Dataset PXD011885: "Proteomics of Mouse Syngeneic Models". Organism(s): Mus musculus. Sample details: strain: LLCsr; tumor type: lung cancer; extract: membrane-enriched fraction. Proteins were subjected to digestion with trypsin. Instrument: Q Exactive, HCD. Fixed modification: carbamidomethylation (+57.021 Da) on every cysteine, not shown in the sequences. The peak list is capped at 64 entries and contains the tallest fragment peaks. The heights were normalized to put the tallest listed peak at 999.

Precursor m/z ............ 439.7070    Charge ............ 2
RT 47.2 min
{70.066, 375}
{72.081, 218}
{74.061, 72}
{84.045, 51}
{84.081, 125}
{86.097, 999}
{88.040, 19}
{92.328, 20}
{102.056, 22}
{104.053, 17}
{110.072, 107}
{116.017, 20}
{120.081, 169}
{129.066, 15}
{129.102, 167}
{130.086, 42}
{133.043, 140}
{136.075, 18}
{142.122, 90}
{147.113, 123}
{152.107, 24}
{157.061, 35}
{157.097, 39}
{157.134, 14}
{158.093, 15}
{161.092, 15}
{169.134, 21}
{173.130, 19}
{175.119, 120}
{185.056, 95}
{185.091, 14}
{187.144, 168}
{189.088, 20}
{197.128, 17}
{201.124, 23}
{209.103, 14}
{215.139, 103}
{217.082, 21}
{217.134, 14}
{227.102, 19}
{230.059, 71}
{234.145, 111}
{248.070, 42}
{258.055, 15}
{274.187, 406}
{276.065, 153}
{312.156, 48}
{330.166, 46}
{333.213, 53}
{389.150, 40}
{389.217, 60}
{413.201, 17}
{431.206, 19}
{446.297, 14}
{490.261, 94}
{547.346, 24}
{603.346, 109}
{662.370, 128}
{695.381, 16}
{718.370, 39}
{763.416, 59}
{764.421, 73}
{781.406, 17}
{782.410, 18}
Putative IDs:
1) CDLTDVR (prob. 99%)
Modified residues: only the fixed ones
Precursor error: +3.5 ppm
Share of listed intensity explained: 56%
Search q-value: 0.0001
Taxon: Mus musculus
Order taken from the database: none
Peak identities:
{70.066, 375} ?
{72.081, 218} V immonium
{74.061, 72} T immonium
{84.045, 51} ?
{84.081, 125} ?
{86.097, 999} L/I immonium
{88.040, 19} D immonium
{92.328, 20} ?
{102.056, 22} ?
{104.053, 17} ?
{110.072, 107} ?
{116.017, 20} ?
{120.081, 169} ?
{129.066, 15} ?
{129.102, 167} ?
{130.086, 42} ?
{133.043, 140} a(1)
{136.075, 18} ?
{142.122, 90} ?
{147.113, 123} ?
{152.107, 24} ?
{157.061, 35} ?
{157.097, 39} ?
{157.134, 14} ?
{158.093, 15} y(1)-NH3
{161.092, 15} ?
{169.134, 21} ?
{173.130, 19} ?
{175.119, 120} y(1)
{185.056, 95} ?
{185.091, 14} ?
{187.144, 168} internal-LT-CO
{189.088, 20} internal-TD-CO
{197.128, 17} internal-LT-H2O
{201.124, 23} ?
{209.103, 14} ?
{215.139, 103} internal-LT
{217.082, 21} internal-TD
{217.134, 14} ?
{227.102, 19} ?
{230.059, 71} ?
{234.145, 111} ?
{248.070, 42} a(2)
{258.055, 15} b(2)-H2O
{274.187, 406} y(2)
{276.065, 153} b(2)
{312.156, 48} internal-DLT-H2O
{330.166, 46} internal-DLT
{333.213, 53} ?
{389.150, 40} b(3)
{389.217, 60} y(3)
{413.201, 17} ?
{431.206, 19} ?
{446.297, 14} ?
{490.261, 94} y(4)
{547.346, 24} ?
{603.346, 109} y(5)
{662.370, 128} ?
{695.381, 16} ?
{718.370, 39} y(6)
{763.416, 59} ?
{764.421, 73} ?
{781.406, 17} ?
{782.410, 18} ?